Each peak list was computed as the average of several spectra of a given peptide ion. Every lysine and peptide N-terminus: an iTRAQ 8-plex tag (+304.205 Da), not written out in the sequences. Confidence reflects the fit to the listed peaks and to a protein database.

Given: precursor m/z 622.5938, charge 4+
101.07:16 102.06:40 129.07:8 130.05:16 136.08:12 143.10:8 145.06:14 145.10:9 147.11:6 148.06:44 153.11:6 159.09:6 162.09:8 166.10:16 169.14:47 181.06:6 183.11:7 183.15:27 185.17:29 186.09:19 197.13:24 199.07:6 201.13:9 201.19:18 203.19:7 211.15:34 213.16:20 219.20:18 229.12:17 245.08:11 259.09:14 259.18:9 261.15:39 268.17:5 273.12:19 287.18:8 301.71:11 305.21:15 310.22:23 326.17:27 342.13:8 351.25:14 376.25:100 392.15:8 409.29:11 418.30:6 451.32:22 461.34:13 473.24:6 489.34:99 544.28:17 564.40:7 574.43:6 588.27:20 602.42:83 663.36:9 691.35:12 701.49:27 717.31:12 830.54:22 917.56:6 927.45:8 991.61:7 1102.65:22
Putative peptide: AILVESGQPVEFDEPLVVIE (confidence 0.90)
Modifications: only the fixed ones; Molecular formula: C107[13C]7H183N24[15N]O36; Calculated monoisotopic mass: 2486.3463 Da; Protein: Biotin carboxyl carrier protein of acetyl-CoA carboxylase (accB, P0ABD8); Organism: Escherichia coli
Ions assigned: {"y1": 148.06, "y2": 261.15, "b1": 376.25, "b2": 489.34, "b3": 602.42, "b4": 701.49, "b5": 830.54, "b6": 917.56, "b8": 1102.65, "y1-H2O": 130.05, "a2": 461.34, "a3": 574.43, "internal-SGQ": 273.12, "internal-PLV": 310.22, "internal-PVE": 326.17, "internal-DEP": 342.13, "internal-EFD": 392.15, "internal-PLVV": 409.29, "internal-PVEF": 473.24, "internal-PVEFD": 588.27, "internal-PVEFDE": 717.31, "immonium Q": 101.07, "immonium E": 102.06, "cleaved tag": 305.21}

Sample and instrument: Sample organism: Escherichia coli. Fragmentation: HCD.